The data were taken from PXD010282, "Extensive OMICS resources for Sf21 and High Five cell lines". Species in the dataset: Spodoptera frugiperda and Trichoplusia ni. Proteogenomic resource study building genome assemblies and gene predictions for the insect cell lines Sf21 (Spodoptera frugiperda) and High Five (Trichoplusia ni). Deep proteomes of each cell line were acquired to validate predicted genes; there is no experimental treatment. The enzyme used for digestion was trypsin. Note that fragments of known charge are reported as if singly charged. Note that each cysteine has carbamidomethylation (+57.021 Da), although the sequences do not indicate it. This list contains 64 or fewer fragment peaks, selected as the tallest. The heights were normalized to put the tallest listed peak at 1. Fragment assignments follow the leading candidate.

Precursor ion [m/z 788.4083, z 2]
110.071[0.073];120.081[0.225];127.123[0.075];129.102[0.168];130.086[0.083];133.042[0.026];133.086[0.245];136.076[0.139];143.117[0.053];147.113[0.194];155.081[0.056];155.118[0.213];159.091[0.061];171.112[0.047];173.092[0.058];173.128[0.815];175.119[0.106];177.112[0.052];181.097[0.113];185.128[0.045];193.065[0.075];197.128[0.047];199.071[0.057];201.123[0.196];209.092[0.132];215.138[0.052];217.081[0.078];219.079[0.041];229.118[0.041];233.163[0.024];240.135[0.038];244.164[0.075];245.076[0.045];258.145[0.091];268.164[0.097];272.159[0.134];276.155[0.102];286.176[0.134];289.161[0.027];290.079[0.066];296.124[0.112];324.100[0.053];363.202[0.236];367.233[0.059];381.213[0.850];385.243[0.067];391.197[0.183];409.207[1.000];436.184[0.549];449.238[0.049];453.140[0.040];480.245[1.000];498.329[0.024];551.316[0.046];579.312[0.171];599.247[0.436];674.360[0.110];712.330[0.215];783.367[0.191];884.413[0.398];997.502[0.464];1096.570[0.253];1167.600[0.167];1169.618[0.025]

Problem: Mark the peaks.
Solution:
- y1 +K, 147.113
- y2 +E, 276.155
- y3 +C, 436.184
- y4 +Y, 599.247
- y5 +L, 712.330
- y6 +A, 783.367
- y7 +T, 884.413
- y8 +I, 997.502
- y9 +V, 1096.570
- y10 +A, 1167.600
- b2 +(-17.03)-QP, 209.092
- b3 +S, 296.124
- b4 +I, 409.207
- b5 +A, 480.245
- b6 +V, 579.312
- y1-H2O, 129.102
- y1-NH3, 130.086
- y2-H2O, 258.145
- b4-H2O, 391.197
- a2, 181.097
- a4, 381.213
- a6, 551.316
- int AV-CO, 143.117
- int TA-H2O, 155.081
- int AV, 171.112
- int TA, 173.092
- int SI-CO, 173.128
- int IA, 185.128
- int IT-H2O, 197.128
- int SI, 201.123
- int IT, 215.138
- int ITA-H2O, 268.164
- int SIA, 272.159
- int ITA, 286.176
- int CE, 290.079
- int YC, 324.100
- int AVIT, 385.243
- int TALY, 449.238
- int YCE, 453.140
- C(cam) immonium, 133.042
- Y immonium, 136.076

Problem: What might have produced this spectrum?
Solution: (-17.03)-QPSIAVITALYCEK - firm

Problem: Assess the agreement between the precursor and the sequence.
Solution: The computed m/z is 788.4080; the error is therefore +0.4 ppm.

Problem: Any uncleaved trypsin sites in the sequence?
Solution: Missed sites: 0.